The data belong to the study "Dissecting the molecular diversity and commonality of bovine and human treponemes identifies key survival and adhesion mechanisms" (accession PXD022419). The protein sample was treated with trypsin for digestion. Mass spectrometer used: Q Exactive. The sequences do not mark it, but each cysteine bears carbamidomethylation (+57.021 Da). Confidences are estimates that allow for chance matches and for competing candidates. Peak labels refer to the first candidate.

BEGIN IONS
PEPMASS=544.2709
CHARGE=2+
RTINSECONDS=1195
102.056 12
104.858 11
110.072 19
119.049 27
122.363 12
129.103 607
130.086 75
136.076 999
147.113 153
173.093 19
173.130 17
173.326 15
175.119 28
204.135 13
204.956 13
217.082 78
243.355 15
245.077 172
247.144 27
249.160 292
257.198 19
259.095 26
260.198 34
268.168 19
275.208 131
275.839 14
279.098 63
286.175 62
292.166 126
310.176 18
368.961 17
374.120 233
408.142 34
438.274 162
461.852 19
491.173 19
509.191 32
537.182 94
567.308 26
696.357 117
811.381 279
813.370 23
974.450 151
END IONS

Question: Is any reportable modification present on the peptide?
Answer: Negative.

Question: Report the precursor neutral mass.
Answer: 1086.527 Da, the result of (m/z minus 1.00728) times 2.

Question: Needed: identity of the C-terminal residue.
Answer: Lysine, written K.

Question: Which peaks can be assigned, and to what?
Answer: 147.113: y1, 275.208: y2, 438.274: y3, 567.308: y4, 696.357: y5, 811.381: y6, 974.450: y7, 129.103: y1-H2O, 130.086: y1-NH3, 257.198: y2-H2O, 249.160: a2, 217.082: internal-DE-CO, 245.077: internal-DE, 259.095: internal-EE, 279.098: internal-YD, 292.166: internal-YK, 374.120: internal-DEE, 408.142: internal-YDE, 537.182: internal-YDEE, 102.056: imm E, 136.076: imm Y

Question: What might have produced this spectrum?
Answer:
* IYDEEYKK (prob. 0.99)